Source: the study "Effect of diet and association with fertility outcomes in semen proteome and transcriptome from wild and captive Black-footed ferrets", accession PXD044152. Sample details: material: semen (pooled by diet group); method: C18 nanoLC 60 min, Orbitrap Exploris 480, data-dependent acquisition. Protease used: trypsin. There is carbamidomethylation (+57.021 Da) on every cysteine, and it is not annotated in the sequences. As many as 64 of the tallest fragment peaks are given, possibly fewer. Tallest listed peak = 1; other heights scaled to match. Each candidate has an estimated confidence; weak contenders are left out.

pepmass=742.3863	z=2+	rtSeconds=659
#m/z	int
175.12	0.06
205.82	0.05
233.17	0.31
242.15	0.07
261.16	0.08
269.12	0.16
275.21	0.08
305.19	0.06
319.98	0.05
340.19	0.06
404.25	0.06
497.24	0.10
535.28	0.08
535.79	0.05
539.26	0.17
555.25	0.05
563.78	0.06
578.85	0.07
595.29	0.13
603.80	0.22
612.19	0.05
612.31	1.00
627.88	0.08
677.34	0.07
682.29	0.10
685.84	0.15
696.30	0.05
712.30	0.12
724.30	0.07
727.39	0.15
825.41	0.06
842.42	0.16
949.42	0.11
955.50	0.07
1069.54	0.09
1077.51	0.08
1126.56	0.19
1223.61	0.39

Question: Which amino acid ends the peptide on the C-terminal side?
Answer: K = lysine.

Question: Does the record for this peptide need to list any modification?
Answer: The answer is no.

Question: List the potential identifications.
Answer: IFPGNLDNNSHKK, firm

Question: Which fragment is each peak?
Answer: 275.21 y2; 727.39 y6; 842.42 y7; 955.50 y8; 1069.54 y9; 535.28 y9^2+; 1126.56 y10; 563.78 y10^2+; 1223.61 y11; 612.31 y11^2+; 685.84 y12^2+; 261.16 b2; 603.80 y11-NH3^2+; 233.17 a2; 269.12 PGN internal; 497.24 PGNLD internal